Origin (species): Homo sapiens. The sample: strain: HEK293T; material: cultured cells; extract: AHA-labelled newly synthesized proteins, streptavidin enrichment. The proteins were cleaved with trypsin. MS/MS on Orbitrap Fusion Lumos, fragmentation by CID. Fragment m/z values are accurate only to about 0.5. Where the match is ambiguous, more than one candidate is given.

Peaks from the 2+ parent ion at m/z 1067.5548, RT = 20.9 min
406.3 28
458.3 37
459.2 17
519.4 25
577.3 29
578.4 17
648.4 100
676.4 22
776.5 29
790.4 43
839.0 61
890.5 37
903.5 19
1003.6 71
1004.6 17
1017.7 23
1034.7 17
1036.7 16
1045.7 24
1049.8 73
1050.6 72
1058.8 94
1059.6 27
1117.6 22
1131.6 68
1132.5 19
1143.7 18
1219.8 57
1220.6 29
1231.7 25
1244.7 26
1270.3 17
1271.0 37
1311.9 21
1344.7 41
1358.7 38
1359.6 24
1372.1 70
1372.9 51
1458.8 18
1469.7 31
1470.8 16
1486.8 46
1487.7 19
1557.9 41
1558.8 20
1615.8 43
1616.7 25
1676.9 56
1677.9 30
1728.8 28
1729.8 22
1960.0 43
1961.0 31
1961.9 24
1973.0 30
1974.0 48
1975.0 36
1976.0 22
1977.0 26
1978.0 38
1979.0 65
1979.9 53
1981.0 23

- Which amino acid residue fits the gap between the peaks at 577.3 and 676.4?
  The gap comes to 99.1. The residue that fits is valine (V), residue mass 99.1.

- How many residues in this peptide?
  16 residues.

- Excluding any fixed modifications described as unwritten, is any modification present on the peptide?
  Yes. On the peptide: a TMTpro tag on the N-terminus.

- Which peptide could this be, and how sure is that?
  (tmtpro)-TIEQNINNLNVSEADR
Certainty: high

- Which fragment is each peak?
  * 406.3 = b1
* 519.4 = b2
* 577.3 = y5
* 648.4 = b3
* 676.4 = y6
* 776.5 = b4
* 790.4 = y7
* 890.5 = b5
* 903.5 = y8
* 1003.6 = b6
* 1004.6 = b6+i
* 1017.7 = y9
* 1058.8 = p-H2O²⁺
* 1117.6 = b7
* 1131.6 = y10
* 1132.5 = y10+i
* 1231.7 = b8
* 1244.7 = y11
* 1344.7 = b9
* 1358.7 = y12
* 1359.6 = y12+i
* 1458.8 = b10
* 1486.8 = y13
* 1487.7 = y13+i
* 1557.9 = b11
* 1558.8 = b11+i
* 1615.8 = y14
* 1616.7 = y14+i
* 1728.8 = y15
* 1729.8 = y15+i
* 1960.0 = b15
* 1961.0 = b15+i

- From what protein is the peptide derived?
  Condensin complex subunit 2 (NCAPH, Q15003), residues 222 to 237.

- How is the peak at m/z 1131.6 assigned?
  Ion: y10. m/z: 1131.6. Corresponds to the last 10 residues (NNLNVSEADR), charge 1+.

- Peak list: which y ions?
  y5, y6, y7, y8, y9, y10, y11, y12, y13, y14 and y15.